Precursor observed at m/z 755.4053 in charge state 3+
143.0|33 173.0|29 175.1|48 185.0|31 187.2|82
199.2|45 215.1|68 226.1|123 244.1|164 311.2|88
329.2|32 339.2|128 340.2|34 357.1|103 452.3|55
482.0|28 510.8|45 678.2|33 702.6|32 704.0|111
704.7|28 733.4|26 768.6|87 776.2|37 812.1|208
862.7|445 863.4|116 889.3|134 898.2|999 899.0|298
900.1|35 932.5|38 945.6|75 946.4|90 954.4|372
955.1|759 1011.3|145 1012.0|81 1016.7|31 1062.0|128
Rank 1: AATIIATSEGSLWGLDRVTFR [0.99]
Calculated monoisotopic mass: 2263.1961 Da | Bonds covered: 10 of 20 | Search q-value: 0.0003 | Organism: Mus musculus
Assignments:
143.0|33[b2] 173.0|29[?] 175.1|48[y1] 185.0|31[?] 187.2|82[?]
199.2|45[?] 215.1|68[?] 226.1|123[b3-H2O] 244.1|164[b3] 311.2|88[?]
329.2|32[a4] 339.2|128[b4-H2O] 340.2|34[?] 357.1|103[b4] 452.3|55[b5-H2O]
482.0|28[?] 510.8|45[?] 678.2|33[y5] 702.6|32[?] 704.0|111[y12++]
704.7|28[?] 733.4|26[?] 768.6|87[y13++] 776.2|37[?] 812.1|208[y14++]
862.7|445[y15++] 863.4|116[?] 889.3|134[?] 898.2|999[y16++] 899.0|298[?]
900.1|35[?] 932.5|38[?] 945.6|75[?] 946.4|90[y8-NH3 or y17-NH3++] 954.4|372[y17++]
955.1|759[?] 1011.3|145[y18++] 1012.0|81[?] 1016.7|31[?] 1062.0|128[y19++]

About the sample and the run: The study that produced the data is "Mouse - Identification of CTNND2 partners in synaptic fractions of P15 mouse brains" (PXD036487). Material from Mus musculus was analysed. Experimental condition: strain: Swiss; material: brain synaptic membrane fraction; time: postnatal day 15. The protease here was trypsin. Acquisition: HCD on Orbitrap Fusion. MS2 resolution: low (0.5 m/z tolerance).